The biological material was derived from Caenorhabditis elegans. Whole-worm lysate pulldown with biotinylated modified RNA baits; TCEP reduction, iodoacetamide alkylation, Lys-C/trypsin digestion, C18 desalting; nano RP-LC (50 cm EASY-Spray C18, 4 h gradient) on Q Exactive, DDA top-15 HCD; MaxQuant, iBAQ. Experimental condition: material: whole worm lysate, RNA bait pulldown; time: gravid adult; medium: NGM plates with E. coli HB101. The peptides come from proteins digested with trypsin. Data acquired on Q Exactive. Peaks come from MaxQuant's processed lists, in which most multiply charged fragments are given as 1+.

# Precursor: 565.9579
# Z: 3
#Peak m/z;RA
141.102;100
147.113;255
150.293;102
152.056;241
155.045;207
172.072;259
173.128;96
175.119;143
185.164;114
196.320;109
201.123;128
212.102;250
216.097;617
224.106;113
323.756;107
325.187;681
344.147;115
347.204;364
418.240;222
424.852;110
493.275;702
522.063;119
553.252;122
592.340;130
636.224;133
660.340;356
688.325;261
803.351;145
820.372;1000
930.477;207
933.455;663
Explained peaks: y1 = 175.119, y3 = 347.204, y4 = 418.240, y6 = 660.340, y7 = 820.372, y8 = 933.455, b2 = 172.072, y7-NH3 = 803.351, b2-NH3 = 155.045, internal-NP = 212.102, internal-PNI = 325.187, internal-PAPNI = 493.275, internal-PAPNIV = 592.340
Matches:
1. GNPAPNIVLC[Carbamidomethyl]NQAATR, 0.90
PTMs: carbamidomethylation on C10 | Precursor mass error: -0.2 ppm | Bonds covered: 7 of 15 | From protein: Mediator of RNA polymerase II transcription subunit 17 (mdt-17, Q9NAL4) | Taxon: Caenorhabditis elegans | Measured neutral mass: 1694.852 Da | Residues whose order the peaks leave open: G1-N2, P3-V8, N11-Q12, A14-T15